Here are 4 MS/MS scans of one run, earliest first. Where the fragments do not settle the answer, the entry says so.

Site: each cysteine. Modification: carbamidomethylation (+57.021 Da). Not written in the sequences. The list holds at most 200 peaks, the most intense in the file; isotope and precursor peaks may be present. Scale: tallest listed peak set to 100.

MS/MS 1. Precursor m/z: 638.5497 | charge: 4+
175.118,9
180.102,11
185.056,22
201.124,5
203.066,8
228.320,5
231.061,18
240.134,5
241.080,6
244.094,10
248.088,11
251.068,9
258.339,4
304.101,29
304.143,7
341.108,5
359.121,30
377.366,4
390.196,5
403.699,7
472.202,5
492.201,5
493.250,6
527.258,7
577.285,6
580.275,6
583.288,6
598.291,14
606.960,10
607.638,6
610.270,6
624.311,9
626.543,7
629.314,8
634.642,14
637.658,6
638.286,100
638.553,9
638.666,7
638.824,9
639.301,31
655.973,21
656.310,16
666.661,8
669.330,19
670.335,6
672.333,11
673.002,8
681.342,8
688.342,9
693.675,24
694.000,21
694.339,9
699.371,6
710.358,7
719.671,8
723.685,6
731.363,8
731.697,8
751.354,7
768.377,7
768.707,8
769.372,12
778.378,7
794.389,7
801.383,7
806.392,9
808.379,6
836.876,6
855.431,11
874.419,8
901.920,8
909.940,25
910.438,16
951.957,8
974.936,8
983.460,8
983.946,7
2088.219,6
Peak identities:
390.196,y3 +NEK
527.258,y4 +H
598.291,y5 +A
669.330,y6 +A
806.392,y7 +H
403.699,y7²⁺
624.311,y11²⁺
874.419,y15²⁺
583.288,y15³⁺
909.940,y16²⁺ +A
606.960,y16³⁺
983.460,y17²⁺ +M[+15.9949]
655.973,y17³⁺
693.675,y18³⁺ +L
731.363,y19³⁺ +L
231.061,b2 +DD
359.121,b3 +Q
472.202,b4 +L
580.275,y5-H2O
801.383,y14-NH3²⁺
974.936,y17-NH3²⁺
341.108,b3-H2O
203.066,a2
244.094,int(DQ)
656.310,y17³⁺ M+1
670.335,y6 M+1
731.697,y19³⁺ M+1
910.438,y16²⁺ M+1
Peptide candidates:
1) DDQLLM[+15.9949]AENEKQEALHAAHNEK picked at isotope +1 - 0.98
PTMs: oxidation on M6
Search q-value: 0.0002
Observed mass: 2550.170 Da (M+1 peak)

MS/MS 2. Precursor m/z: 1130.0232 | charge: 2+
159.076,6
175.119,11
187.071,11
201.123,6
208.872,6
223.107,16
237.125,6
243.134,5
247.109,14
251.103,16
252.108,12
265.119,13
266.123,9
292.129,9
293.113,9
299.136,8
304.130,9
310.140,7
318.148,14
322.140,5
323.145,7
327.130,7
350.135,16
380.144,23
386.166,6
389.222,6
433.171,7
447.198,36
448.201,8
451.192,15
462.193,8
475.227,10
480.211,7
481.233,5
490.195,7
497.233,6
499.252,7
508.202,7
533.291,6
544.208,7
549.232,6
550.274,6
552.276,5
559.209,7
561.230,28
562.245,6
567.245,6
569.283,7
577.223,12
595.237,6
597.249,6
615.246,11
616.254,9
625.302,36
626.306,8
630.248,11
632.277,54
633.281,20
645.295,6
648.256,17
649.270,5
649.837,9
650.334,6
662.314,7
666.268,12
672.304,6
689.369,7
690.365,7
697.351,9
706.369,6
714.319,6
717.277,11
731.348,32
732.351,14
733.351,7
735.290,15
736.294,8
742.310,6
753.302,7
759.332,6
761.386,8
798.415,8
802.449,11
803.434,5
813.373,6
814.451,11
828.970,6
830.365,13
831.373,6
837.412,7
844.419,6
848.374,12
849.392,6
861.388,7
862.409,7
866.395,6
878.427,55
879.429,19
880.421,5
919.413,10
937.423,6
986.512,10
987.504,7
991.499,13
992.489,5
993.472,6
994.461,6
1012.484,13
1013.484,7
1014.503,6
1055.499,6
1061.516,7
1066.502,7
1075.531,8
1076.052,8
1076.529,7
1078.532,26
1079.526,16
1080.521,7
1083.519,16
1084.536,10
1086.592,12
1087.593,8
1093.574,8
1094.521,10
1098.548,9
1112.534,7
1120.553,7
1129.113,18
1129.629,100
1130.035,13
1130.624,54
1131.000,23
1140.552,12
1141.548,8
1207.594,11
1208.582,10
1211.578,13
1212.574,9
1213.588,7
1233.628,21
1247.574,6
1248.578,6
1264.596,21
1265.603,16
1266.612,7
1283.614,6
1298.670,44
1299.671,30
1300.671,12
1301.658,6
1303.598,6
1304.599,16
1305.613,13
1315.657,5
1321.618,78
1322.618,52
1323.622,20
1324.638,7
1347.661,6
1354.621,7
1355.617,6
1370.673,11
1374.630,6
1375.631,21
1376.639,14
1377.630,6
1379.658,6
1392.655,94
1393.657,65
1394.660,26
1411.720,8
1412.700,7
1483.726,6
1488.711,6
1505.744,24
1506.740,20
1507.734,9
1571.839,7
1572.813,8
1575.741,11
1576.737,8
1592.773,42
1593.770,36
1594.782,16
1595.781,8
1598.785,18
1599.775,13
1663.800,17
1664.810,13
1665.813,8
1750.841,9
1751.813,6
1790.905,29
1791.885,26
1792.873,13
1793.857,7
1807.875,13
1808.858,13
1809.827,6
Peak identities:
310.140,y2 +QY
447.198,y3 +H
632.277,y5 +AN
731.348,y6 +V
991.499,y8 +LF
1078.532,y9 +S
1264.596,y11 +GE
1321.618,y12 +G
1392.655,y13 +A
1505.744,y14 +I
1592.773,y15 +S
1663.800,y16 +A
1750.841,y17 +S
1807.875,y18 +G
187.071,b2 +GE
350.135,b3 +Y
508.202,b5 +TG
595.237,b6 +S
666.268,b7 +A
753.302,b8 +S
866.395,b9 +I
937.423,b10 +A
292.129,y2-H2O
293.113,y2-NH3
615.246,y5-NH3
714.319,y6-NH3
861.388,y7-NH3
1061.516,y9-NH3
1247.574,y11-NH3
1303.598,y12-H2O
1304.599,y12-NH3
1374.630,y13-H2O
1375.631,y13-NH3
1488.711,y14-NH3
1575.741,y15-NH3
433.171,b4-H2O
490.195,b5-H2O
577.223,b6-H2O
648.256,b7-H2O
735.290,b8-H2O
848.374,b9-H2O
919.413,b10-H2O
159.076,a2
322.140,a3
480.211,a5
567.245,a6
201.123,int(SI)
237.125,int(YT-CO)
247.109,int(YT-H2O)
252.108,int(NH)
265.119,int(YT)
266.123,int(HQ)
323.145,int(ANH)
448.201,y3 M+1
616.254,y5-NH3 M+1
633.281,y5 M+1
732.351,y6 M+1
733.351,y6 M+2
736.294,b8-H2O M+1
1079.526,y9 M+1
1080.521,y9 M+2
1248.578,y11-NH3 M+1
1265.603,y11 M+1
1266.612,y11 M+2
1305.613,y12-NH3 M+1
1322.618,y12 M+1
1323.622,y12 M+2
1376.639,y13-NH3 M+1
1393.657,y13 M+1
1394.660,y13 M+2
1506.740,y14 M+1
1507.734,y14 M+2
1576.737,y15-NH3 M+1
1593.770,y15 M+1
1594.782,y15 M+2
1595.781,y15 M+3
1664.810,y16 M+1
1665.813,y16 M+2
Peptide candidates:
1) GEYTGSASIAGGESLFVANHQY picked at isotope +1 - 0.99
PTMs: none
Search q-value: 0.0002
Observed mass: 2258.032 Da (M+1 peak)

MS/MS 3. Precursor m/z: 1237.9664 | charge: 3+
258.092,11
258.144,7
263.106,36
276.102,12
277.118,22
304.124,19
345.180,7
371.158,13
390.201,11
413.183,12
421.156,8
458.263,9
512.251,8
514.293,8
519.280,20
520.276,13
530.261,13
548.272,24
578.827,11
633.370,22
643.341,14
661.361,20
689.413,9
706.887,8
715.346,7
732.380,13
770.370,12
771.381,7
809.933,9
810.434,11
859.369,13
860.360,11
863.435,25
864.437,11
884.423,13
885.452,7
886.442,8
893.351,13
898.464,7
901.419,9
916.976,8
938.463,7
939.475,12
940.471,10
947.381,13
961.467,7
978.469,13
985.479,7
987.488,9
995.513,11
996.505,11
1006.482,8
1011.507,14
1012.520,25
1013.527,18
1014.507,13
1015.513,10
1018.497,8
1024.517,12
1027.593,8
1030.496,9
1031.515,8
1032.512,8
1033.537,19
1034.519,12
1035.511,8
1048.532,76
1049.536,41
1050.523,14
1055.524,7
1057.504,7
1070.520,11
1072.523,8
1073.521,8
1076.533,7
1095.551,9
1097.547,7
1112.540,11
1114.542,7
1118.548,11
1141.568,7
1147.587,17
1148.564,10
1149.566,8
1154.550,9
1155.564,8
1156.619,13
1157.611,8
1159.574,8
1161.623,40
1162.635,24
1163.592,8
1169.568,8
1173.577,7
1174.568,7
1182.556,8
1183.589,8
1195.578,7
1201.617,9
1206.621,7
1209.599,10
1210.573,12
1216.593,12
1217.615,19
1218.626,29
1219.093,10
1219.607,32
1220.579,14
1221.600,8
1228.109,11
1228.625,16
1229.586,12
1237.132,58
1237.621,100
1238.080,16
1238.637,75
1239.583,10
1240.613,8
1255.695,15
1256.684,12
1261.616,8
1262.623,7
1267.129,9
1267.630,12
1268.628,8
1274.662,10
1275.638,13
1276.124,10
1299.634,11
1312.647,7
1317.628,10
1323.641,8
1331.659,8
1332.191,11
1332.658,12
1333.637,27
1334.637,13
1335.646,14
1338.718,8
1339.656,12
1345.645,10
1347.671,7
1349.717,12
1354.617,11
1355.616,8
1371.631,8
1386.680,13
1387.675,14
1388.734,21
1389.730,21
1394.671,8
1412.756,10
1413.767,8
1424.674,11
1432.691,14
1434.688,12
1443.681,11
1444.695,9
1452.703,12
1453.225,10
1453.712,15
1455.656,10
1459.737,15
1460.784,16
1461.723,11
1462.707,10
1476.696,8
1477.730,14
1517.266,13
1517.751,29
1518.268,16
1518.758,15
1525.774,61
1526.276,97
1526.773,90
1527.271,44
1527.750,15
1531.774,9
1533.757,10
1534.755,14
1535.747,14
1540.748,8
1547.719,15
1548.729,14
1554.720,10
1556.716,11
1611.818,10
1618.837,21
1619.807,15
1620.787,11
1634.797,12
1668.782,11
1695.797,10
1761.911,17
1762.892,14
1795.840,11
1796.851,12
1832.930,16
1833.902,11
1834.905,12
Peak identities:
1048.532,y9
1161.623,y10 +L
1388.734,y12 +NI
863.435,b7
978.469,b8 +D
1239.583,b10 +NF
1354.617,b11 +D
770.370,b13²⁺ +GK
884.423,b15²⁺ +LD
1219.093,b21²⁺
1275.638,b22²⁺ +I
1332.191,b23²⁺ +L
1031.515,y9-NH3
961.467,b8-NH3
1221.600,b10-H2O
1634.797,b14-H2O
1210.573,b21-NH3²⁺
1267.129,b22-NH3²⁺
1323.641,b23-NH3²⁺
1237.621,precursor³⁺
864.437,b7 M+1
1032.512,y9-NH3 M+1
1049.536,y9 M+1
1162.635,y10 M+1
1267.630,b22-NH3²⁺ M+1
1355.616,b11 M+1
1389.730,y12 M+1
Peptide candidates:
1) TILEKYDDNFDGKLDLEELANILPTEENFLAK picked at isotope +1 - 0.75
Observed mass: 3710.877 Da (M+1 peak)

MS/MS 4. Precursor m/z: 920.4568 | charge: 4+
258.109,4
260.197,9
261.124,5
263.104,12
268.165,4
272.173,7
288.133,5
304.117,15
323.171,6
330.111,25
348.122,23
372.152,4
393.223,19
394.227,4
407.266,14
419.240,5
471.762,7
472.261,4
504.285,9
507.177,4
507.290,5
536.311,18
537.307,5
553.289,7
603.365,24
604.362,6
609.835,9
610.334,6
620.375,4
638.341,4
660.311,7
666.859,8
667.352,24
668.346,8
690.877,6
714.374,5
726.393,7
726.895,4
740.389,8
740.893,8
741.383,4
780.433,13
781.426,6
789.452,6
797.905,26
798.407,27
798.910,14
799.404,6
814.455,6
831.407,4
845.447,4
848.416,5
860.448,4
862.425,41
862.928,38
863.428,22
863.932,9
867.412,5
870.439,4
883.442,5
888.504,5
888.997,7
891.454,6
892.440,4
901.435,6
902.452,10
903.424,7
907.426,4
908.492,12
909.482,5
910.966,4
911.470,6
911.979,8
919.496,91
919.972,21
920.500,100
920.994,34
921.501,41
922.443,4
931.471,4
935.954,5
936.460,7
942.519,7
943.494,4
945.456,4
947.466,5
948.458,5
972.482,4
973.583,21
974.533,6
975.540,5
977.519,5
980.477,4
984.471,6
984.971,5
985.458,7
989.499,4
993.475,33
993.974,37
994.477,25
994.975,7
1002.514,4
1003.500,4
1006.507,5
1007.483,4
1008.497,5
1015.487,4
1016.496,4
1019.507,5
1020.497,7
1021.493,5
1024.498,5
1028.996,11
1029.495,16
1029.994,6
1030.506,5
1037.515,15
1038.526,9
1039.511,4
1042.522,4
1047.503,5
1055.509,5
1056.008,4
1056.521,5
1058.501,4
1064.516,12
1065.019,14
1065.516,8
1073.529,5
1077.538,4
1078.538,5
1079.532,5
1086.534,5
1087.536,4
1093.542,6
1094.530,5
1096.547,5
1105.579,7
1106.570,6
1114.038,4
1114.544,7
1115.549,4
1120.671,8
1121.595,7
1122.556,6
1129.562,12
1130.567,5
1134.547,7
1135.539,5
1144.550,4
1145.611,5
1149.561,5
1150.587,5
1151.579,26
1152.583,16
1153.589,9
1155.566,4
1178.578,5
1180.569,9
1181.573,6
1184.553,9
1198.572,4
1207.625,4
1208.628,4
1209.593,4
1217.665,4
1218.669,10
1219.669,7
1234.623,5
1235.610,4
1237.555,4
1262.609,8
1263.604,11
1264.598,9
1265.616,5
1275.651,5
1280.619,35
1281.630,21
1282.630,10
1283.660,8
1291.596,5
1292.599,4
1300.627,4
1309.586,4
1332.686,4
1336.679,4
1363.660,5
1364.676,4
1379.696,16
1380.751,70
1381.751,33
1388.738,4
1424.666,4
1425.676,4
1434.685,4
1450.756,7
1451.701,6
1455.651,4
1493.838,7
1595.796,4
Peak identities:
260.197,y2 +LK
407.266,y3 +F
536.311,y4 +E
667.352,y5 +M
780.433,y6 +L
908.492,y7 +Q
1151.579,y9 +NE
1280.619,y10 +E
1379.696,y11 +V
892.440,y15²⁺
1029.495,y27³⁺
1114.544,b21²⁺
891.454,y7-NH3
1020.497,y8-NH3
1134.547,y9-NH3
1262.609,y10-H2O
1263.604,y10-NH3
258.109,int(DAA)
323.171,int(PPQ)
372.152,int(NEQ)
507.177,int(DEFD)
507.290,int(PPQLA)
1021.493,y8-NH3 M+1
1152.583,y9 M+1
1153.589,y9 M+2
1264.598,y10-NH3 M+1
1281.630,y10 M+1
1282.630,y10 M+2
Peptide candidates:
1) GVPPQLAKGHQYLGGFDEFDAAVENEQLMEFLK picked at isotope +1 - 0.90
PTMs: none
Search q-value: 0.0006
Observed mass: 3677.798 Da (M+1 peak)

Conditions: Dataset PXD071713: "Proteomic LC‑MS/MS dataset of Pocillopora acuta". Source organism: Pocillopora acuta. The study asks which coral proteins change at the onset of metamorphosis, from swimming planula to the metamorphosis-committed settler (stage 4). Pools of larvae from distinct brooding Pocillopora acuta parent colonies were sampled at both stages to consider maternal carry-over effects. Sample conditions: material: whole larvae (pool of 10); time: planula larva. Protease for the digest: trypsin. Instrument: Q Exactive HF (fragmentation by HCD).